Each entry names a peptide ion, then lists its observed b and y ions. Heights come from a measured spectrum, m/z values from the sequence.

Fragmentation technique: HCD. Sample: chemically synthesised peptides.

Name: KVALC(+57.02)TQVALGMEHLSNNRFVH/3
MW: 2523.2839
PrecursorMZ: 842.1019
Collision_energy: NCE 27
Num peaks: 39
156.0768 100 y1
228.1707 16 b2
255.1452 4 y2
299.2078 11 b3
402.2136 3 y3
412.2918 13 b4
450.7522 4 b8^2+
486.2708 3 b9^2+
493.7620 5 y8^2+
558.3147 3 y4
562.2914 24 y9^2+
571.3235 5 b11^2+
572.3225 5 b5
626.8127 9 y10^2+
672.3576 3 y5
692.3329 3 y11^2+
720.8437 13 y12^2+
769.8945 28 b14^2+
777.3857 13 y13^2+
786.4006 14 y6
801.4287 7 b7
812.9043 27 y14^2+
826.4366 23 b15^2+
862.4385 12 y15^2+
869.9526 4 b16^2+
873.4326 41 y7
900.4971 8 b8
926.4678 12 y16^2+
926.9741 11 b17^2+
971.5342 6 b9
976.9916 30 y17^2+
986.5167 19 y8
1057.0070 43 y18^2+
1113.5490 33 y19^2+
1123.5756 8 y9
1135.5803 10 b20^2+
1149.0675 69 y20^2+
1185.1145 42 b21^2+
1198.6017 23 y21^2+

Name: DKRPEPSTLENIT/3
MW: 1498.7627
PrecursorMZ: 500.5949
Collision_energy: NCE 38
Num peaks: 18
120.0655 100 y1
233.1496 6 y2
313.6665 1 b5^2+
362.1928 6 b6^2+
400.2303 14 b3
405.7089 5 b7^2+
456.2327 31 b8^2+
512.7747 35 b9^2+
577.2960 22 b10^2+
626.3256 31 b5
634.3175 19 b11^2+
690.8595 2 b12^2+
723.3784 4 b6
810.4105 9 b7
911.4581 27 b8
1024.5422 16 b9
1153.5848 15 b10
1267.6277 6 b11

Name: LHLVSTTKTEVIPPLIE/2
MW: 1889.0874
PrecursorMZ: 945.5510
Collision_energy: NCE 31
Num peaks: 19
148.0604 2 y1
251.1503 24 b2
261.1445 7 y2
364.2343 20 b3
463.3027 7 b4
471.2813 7 y4
550.3348 4 b5
568.3341 100 y5
605.3455 1 b11^2+
651.3824 1 b6
710.4139 3 b13^2+
752.4301 3 b7
758.9403 4 b14^2+
815.4824 3 b15^2+
872.0244 2 b16^2+
880.5251 3 b8
1110.6154 3 b10
1209.6837 9 b11
1322.7678 26 b12

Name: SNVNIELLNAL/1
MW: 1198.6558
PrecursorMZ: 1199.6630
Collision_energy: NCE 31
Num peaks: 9
202.0822 66 b2
301.1506 50 b3
317.1819 15 y3
415.1936 82 b4
528.2776 100 b5
657.3203 88 b6
770.4043 77 b7
883.4883 34 b8
1068.5684 38 b10

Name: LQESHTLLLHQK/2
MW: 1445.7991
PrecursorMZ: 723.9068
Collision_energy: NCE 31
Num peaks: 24
147.1128 33 y1
242.1499 100 b2
275.1714 78 y2
371.1925 35 b3
412.2303 98 y3
458.2245 19 b4
518.2953 8 b9^2+
525.3143 47 y4
538.8142 16 y9^2+
586.8248 37 b10^2+
603.3355 41 y10^2+
638.3984 37 y5
650.8541 54 b11^2+
667.3647 24 y11^2+
696.3311 32 b6
751.4825 32 y6
809.4152 35 b7
852.5302 67 y7
922.4993 66 b8
989.5891 57 y8
1035.5834 78 b9
1076.6211 57 y9
1172.6422 37 b10
1205.6637 88 y10

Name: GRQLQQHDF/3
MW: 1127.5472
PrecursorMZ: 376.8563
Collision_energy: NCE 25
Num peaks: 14
166.0863 6 y1
171.5979 4 b3^2+
214.1299 7 b2
228.1399 3 b4^2+
281.1132 2 y2
292.1692 3 b5^2+
342.1884 100 b3
394.1903 2 y6^2+
418.1721 19 y3
455.2725 33 b4
482.2414 6 b8^2+
546.2307 12 y4
583.3311 3 b5
674.2892 6 y5

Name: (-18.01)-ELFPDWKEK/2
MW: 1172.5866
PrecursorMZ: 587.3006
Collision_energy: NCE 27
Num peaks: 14
147.1128 7 y1
225.1234 2 b2
276.1554 5 y2
372.1918 8 b3
401.7083 100 y6^2+
404.2504 7 y3
475.2425 29 y7^2+
584.2715 4 b5
590.3297 19 y4
705.3566 12 y5
770.3508 1 b6
802.4094 77 y6
949.4778 3 y7
1027.4884 4 b8

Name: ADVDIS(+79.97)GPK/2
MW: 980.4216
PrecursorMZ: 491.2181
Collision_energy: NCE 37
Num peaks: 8
147.1128 36 y1
187.0713 100 b2
244.1656 54 y2
286.1397 6 b3
301.1870 76 y3
401.1667 6 b4
468.1854 14 y4
696.2964 35 y6

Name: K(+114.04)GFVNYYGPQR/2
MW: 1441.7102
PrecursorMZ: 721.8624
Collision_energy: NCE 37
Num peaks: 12
175.1190 24 y1
300.1666 15 b2
400.2303 9 y3
447.2350 28 b3
457.2518 46 y4
546.3035 12 b4
620.3151 53 y5
783.3784 42 y6
897.4213 100 y7
996.4897 64 y8
1143.5582 46 y9
1200.5796 74 y10